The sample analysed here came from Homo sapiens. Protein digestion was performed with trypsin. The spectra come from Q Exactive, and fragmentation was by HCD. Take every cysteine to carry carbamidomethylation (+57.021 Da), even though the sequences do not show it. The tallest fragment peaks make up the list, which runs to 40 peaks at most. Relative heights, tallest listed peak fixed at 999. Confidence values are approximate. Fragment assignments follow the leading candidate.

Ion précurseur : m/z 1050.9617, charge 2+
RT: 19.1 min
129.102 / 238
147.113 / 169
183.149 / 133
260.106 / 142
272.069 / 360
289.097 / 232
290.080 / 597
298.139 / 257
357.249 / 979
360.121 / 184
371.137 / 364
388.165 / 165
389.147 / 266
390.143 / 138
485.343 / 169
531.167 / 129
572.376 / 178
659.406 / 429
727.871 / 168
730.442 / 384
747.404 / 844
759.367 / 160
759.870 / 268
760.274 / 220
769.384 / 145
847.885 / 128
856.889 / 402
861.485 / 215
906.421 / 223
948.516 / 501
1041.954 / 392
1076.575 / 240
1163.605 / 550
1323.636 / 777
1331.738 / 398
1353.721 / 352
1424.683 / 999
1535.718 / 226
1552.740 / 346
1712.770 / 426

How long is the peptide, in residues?
The peptide has 18 residues.

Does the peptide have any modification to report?
No reportable modification.

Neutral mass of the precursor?
It comes to 2099.909 Da, via (m/z − 1.00728) × 2.

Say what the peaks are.
y1 +K = 147.113, y3 +PI = 357.249, y4 +K = 485.343, y5 +S = 572.376, y6 +S = 659.406, y7 +A = 730.442, y8 +M = 861.485, y9 +S = 948.516, y10 +Q = 1076.575, y11 +S = 1163.605, y12 +C = 1323.636, y13 +T = 1424.683, y14 +Q = 1552.740, y15 +C = 1712.770, y15^2+ = 856.889, y16^2+ +V = 906.421, b2 +EC = 290.080, b3 +V = 389.147, y1-H2O = 129.102, y14-NH3 = 1535.718, y15-H2O^2+ = 847.885, b2-H2O = 272.069, b3-H2O = 371.137, b4-H2O = 531.167, b6-H2O = 760.274, prec-H2O^2+ = 1041.954, internal CV = 260.106, internal CQ = 289.097, internal VCQ = 388.165, internal CQT = 390.143

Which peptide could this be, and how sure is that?
ECVCQTCSQSMASSKPIK
Reliability: very high, 99%

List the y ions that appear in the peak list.
y1, y3, y4, y5, y6, y7, y8, y9, y10, y11, y12, y13, y14, y15 and y16.